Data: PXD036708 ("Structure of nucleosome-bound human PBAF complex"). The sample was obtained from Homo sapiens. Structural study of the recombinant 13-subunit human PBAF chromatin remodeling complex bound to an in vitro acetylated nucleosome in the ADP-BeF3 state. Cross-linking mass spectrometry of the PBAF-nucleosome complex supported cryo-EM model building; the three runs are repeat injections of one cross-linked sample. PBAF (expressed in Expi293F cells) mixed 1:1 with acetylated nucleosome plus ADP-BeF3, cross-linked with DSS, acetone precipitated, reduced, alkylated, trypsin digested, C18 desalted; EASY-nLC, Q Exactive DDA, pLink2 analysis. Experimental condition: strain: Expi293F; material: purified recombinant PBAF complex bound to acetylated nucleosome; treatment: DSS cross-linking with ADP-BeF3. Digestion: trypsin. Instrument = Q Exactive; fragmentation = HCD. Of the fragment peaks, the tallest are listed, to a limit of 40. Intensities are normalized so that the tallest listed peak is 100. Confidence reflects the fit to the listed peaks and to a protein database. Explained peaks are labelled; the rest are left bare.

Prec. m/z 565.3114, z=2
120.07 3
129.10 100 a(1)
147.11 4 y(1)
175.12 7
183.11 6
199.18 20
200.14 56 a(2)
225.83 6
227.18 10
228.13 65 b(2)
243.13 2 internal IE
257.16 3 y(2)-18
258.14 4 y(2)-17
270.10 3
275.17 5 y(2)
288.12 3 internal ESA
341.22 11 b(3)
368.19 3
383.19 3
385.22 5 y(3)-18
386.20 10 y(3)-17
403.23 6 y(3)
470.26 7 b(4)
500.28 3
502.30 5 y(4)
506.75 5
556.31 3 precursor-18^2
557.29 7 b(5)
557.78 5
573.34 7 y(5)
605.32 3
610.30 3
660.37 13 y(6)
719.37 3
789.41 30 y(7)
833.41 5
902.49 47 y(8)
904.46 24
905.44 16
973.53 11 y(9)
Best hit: [+57.0215]-VAIESAVQQK (prob. 0.90)
Formula: C48H84N14O17
Monoisotopic mass: 1128.6139 Da
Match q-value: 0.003
Protein's organism: Homo sapiens
Neutral mass: 1128.608 Da
Order not shown by the fragments: none